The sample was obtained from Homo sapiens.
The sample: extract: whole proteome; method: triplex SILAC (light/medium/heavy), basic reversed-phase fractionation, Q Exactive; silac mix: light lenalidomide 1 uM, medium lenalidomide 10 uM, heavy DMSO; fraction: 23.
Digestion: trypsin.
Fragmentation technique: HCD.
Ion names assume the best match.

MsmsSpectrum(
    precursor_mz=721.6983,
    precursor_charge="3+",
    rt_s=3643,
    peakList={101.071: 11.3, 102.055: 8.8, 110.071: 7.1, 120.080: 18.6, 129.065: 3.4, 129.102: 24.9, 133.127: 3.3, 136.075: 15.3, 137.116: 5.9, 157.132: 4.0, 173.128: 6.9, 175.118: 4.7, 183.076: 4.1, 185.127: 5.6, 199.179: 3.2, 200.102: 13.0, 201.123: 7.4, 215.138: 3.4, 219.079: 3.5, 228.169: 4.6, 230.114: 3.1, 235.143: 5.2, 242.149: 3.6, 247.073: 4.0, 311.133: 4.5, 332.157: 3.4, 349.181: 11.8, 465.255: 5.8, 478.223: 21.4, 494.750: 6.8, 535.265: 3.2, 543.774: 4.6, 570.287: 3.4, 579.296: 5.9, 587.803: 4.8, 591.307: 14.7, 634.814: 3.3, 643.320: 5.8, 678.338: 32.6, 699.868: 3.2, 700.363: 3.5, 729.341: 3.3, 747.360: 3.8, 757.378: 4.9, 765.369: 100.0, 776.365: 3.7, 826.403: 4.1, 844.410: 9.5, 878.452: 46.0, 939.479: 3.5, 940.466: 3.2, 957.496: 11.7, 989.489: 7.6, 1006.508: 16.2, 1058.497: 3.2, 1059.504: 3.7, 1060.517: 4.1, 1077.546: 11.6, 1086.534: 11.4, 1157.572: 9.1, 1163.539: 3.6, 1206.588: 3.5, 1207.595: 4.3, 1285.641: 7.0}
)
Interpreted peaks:
* 175.118 = y1+
* 349.181 = y3+
* 478.223 = y4+
* 591.307 = y5+
* 678.338 = y6+
* 765.369 = y7+
* 878.452 = y8+
* 1006.508 = y9+
* 1077.546 = y10+
* 1206.588 = y11+
* 228.169 = b2+
* 757.378 = b7+
* 844.410 = b8+
* 957.496 = b9+
* 1086.534 = b10+
* 543.774 = b10++
* 1157.572 = b11+
* 579.296 = b11++
* 1285.641 = b12+
* 643.320 = b12++
* 332.157 = y3-NH3+
* 747.360 = y7-H2O+
* 989.489 = y9-NH3+
* 494.750 = y9-H2O++
* 1060.517 = y10-NH3+
* 826.403 = b8-H2O+
* 939.479 = b9-H2O+
* 940.466 = b9-NH3+
* 570.287 = b11-H2O++
* 173.128 = internal-SL-CO
* 200.102 = internal-AQ
* 201.123 = internal-SL
* 230.114 = internal-TQ
* 242.149 = internal-QL
* 101.071 = imm(Q)
* 102.055 = imm(E)
* 1207.595 = y11+ 13C
Best match: VKTQGQDSLEAQLSSLESSR
Estimated confidence: secure
Modifications: none
Elemental formula: C88H151N27O36
Calculated monoisotopic mass: 2162.0815 Da
Precursor error: -3.9 ppm
Share of listed intensity explained: 73%
Protein: Histone-lysine N-methyltransferase 2A (KMT2A, Q03164)
Residues: 2789-2808
Protein's organism: Homo sapiens
Neutral mass: 2162.073 Da